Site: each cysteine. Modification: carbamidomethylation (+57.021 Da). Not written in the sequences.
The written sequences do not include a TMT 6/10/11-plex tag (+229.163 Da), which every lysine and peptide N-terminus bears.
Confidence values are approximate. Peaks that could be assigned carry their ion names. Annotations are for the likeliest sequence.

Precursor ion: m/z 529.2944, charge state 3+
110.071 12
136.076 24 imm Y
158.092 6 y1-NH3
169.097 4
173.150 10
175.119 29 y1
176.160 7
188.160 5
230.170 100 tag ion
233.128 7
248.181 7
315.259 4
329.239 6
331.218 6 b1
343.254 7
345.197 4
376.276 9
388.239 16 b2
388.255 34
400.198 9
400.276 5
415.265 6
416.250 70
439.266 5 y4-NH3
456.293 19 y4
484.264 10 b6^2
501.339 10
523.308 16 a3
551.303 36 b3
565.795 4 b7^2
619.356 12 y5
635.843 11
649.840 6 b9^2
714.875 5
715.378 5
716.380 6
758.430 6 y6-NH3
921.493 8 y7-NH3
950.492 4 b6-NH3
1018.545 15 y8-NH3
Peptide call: TGYPYRYPALR, probability 99%
Monoisotopic mass: 1584.8616 Da
Precursor mass error: -0.1 ppm
Backbone bonds with an ion: 7 of 10
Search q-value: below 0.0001
Source protein: Alpha-adducin (Add1, Q9QYC0)
Residues: 391-401
Neutral mass: 1584.861 Da
Order not fixed by the main ion series: P4-R6, P8-A9

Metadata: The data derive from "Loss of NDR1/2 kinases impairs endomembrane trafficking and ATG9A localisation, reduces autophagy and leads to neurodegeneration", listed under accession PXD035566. The sample material stems from Mus musculus. Digestion enzyme: trypsin. Spectra were acquired by HCD fragmentation; the instrument was Orbitrap Eclipse.